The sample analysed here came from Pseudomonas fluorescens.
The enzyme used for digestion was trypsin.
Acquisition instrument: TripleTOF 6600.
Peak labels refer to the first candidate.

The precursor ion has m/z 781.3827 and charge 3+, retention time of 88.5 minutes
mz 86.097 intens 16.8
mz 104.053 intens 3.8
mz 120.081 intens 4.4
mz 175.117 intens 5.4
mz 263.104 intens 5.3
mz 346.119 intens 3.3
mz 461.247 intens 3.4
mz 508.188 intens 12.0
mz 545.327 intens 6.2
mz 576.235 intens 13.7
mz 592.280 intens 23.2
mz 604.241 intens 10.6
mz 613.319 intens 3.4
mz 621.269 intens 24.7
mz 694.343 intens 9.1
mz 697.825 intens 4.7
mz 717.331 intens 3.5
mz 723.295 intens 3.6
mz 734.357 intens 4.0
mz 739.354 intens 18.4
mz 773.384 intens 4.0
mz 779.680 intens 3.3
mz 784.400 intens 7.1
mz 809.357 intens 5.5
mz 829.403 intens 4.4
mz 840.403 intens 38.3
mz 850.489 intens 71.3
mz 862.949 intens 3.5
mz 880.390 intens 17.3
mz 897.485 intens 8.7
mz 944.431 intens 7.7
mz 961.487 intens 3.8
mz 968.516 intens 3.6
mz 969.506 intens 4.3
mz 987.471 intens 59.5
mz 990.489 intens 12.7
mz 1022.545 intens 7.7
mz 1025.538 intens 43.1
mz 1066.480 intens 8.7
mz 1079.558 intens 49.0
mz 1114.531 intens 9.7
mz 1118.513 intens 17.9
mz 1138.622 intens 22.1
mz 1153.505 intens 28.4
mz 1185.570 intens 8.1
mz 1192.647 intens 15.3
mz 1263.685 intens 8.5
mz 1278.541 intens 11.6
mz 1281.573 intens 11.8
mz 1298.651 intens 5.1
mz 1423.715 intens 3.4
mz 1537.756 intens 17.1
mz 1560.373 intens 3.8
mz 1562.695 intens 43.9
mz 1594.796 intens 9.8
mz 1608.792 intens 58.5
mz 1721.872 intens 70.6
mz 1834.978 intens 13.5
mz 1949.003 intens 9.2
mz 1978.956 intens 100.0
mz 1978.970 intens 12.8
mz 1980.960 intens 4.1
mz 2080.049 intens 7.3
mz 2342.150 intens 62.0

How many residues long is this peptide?
22 amino acid residues.

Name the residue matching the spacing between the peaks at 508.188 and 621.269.
The spacing comes out at 113.081. That corresponds to leucine or isoleucine (L/I), residue mass 113.084.

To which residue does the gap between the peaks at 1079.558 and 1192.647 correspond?
The separation is 113.089, consistent with leucine or isoleucine (L/I) at residue mass 113.084.

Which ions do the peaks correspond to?
175.117 → y1 +R
850.489 → y8
1022.545 → y10 +GD
1079.558 → y11 +G
1192.647 → y12 +I
1263.685 → y13 +A
1423.715 → y14 +C[+57.0215]
1537.756 → y15 +N
1608.792 → y16 +A
1721.872 → y17 +L
1834.978 → y18 +I
1949.003 → y19 +N
2080.049 → y20 +M
263.104 → b2 +FD
508.188 → b4 +MN
621.269 → b5 +I
734.357 → b6 +L
604.241 → b5-NH3
717.331 → b6-NH3
2342.150 → precursor
346.119 → internal ANC[+57.0215]
86.097 → imm. L/I
104.053 → imm. M
120.081 → imm. F

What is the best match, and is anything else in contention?
FDMNILANC[+57.0215]AIGGDPAHGITVR
Assignment confidence: 99%
Lower-ranked matches: none in contention

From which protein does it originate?
DNA polymerase I (polA, C3K6S9), residues 415 to 436.

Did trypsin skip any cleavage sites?
It has none.

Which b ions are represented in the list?
b2, b4, b5 and b6.

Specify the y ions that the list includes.
y1, y8, y10, y11, y12, y13, y14, y15, y16, y17, y18, y19 and y20.